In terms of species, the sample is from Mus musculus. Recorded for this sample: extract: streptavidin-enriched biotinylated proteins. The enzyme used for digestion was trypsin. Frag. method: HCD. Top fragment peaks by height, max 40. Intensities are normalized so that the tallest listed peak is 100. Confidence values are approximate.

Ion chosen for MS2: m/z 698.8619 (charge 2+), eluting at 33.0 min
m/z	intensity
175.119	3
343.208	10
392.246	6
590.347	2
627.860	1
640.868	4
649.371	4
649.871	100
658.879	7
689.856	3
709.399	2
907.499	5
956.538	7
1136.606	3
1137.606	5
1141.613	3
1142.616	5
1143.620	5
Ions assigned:
175.119,y1
343.208,y3
392.246,b1
590.347,b3
709.399,y7-H3PO4
907.499,y9-H3PO4
956.538,b7-H3PO4
649.871,precursor-H3PO4²⁺
689.856,precursor-H2O²⁺
Call: [TMTpro]-SPTPSLS[Phospho]PAR
Confidence: likely
Alternative assignments: [TMTpro]-SPTPS[Phospho]LSPAR (long shot)
Localization is not certain.